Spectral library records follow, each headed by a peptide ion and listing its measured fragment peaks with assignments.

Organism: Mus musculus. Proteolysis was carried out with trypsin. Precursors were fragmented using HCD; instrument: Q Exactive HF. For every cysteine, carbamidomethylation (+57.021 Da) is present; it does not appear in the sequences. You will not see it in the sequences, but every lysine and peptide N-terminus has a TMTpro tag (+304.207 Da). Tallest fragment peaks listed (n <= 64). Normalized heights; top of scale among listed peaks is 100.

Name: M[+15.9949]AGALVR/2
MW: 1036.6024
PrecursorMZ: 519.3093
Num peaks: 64
142.098 12
143.081 4
153.215 3
157.108 7 y1-H2O+
158.092 20 y1-NH3+
175.119 100 y1+
185.165 5
189.664 3
197.220 3
214.155 5
230.170 9
233.180 8
242.150 9 int(GAL)
243.102 4
257.161 20 y2-NH3+
260.106 11
274.187 11 y2+
276.101 6
305.214 7 intact tag
321.219 6
329.128 6
341.218 3 int(GALV)
345.196 6
347.138 7
370.245 6 y3-NH3+
373.191 5
375.140 3
387.271 6 y3+
392.247 13
402.147 3
421.780 7
460.222 3
472.259 4
476.212 4
515.330 11 y5+
523.286 7 b2+
575.297 3
576.299 5
580.309 47 b3+
580.432 3
623.351 21 a4+
646.370 8
651.346 95 b4+
662.352 3
717.655 3
721.057 4
733.402 6
736.435 10 a5+
749.437 3
764.430 27 b5+
790.424 5
805.438 6
808.446 6
813.170 3
858.468 3
859.447 15
863.455 5
864.464 5
865.466 15
876.474 46
877.474 73
880.483 40
882.492 55
922.577 3
Confidence: fairly high

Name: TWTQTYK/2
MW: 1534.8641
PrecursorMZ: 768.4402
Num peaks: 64
136.076 6 immonium Y
159.092 10 immonium W
173.150 6
179.170 6
212.103 5 int(TQ-H2O)
230.114 7 int(TQ)
230.170 63
232.177 13
233.180 24
248.194 10
288.134 5 int(WT)
301.452 7
305.215 59 intact tag
323.225 10
334.241 6
362.236 34
362.272 7
378.267 30 a1+
388.252 25
388.288 13
406.262 100 b1+
451.320 99 y1+
499.230 5
548.315 5
564.347 23 a2+
574.332 13 b2-H2O+
592.342 37 b2+
614.384 67 y2+
649.365 12
665.395 10 a3+
675.379 13 b3-H2O+
693.389 39 b3+
710.417 13
715.431 44 y3+
789.419 5
793.453 12 a4+
803.437 15 b4-H2O+
821.448 47 b4+
825.479 8 y4-H2O+
826.463 15 y4-NH3+
843.489 19 y4+
878.470 8
878.507 7
894.502 7 a5+
904.485 19 b5-H2O+
922.496 27 b5+
944.539 29 y5+
1039.553 5
1057.565 14 a6+
1067.548 9 b6-H2O+
1085.558 9 b6+
1130.619 14 y6+
1231.664 8
1306.706 9
1336.728 5
1357.720 6
1362.736 7
1363.736 12
1374.735 8
1375.736 21
1378.745 14
1379.750 18
1380.754 27
1381.755 31
Confidence: high